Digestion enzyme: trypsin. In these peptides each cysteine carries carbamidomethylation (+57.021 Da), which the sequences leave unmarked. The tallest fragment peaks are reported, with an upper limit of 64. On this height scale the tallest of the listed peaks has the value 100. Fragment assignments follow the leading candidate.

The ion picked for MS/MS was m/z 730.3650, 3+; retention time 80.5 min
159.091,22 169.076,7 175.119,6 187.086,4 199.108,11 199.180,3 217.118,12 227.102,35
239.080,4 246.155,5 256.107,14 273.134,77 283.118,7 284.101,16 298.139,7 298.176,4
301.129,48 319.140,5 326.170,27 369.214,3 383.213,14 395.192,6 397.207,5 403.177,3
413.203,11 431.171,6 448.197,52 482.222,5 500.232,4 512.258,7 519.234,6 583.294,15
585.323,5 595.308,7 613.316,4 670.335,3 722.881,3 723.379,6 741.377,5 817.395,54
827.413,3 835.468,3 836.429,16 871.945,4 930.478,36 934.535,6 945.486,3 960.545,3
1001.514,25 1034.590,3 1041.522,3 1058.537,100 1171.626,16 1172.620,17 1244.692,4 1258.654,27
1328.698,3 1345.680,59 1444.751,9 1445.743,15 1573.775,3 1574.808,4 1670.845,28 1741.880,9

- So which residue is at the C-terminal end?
  Arginine (R).

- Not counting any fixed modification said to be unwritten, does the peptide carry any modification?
  No, nothing to report.

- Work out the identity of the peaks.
  imm(W) (159.09), y1 (175.12), internal PE-CO (199.11), internal PE (227.10), y2 (246.16), a2 (273.13), b2-H2O (283.12), b2-NH3 (284.10), internal APE (298.14), b2 (301.13), internal PEV (326.17), y3 (383.21), internal APEV (397.21), internal PEVS (413.20), b3-NH3 (431.17), b3 (448.20), internal PEVSS (500.23), y4 (512.26), b4 (519.23), y5 (583.29), internal PEVSSL (613.32), y14 2+ (722.88), y7 (817.40), y16-NH3 2+ (827.41), y8 (930.48), y9 (1001.51), y10 (1058.54), y11 (1171.63), y11 13C (1172.62), y12 (1258.65), y13 (1345.68), y14 (1444.75), y14 13C (1445.74), y16 (1670.85), y17 (1741.88)

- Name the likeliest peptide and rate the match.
  NWFAPEVSSLGALSFAEHAR - confident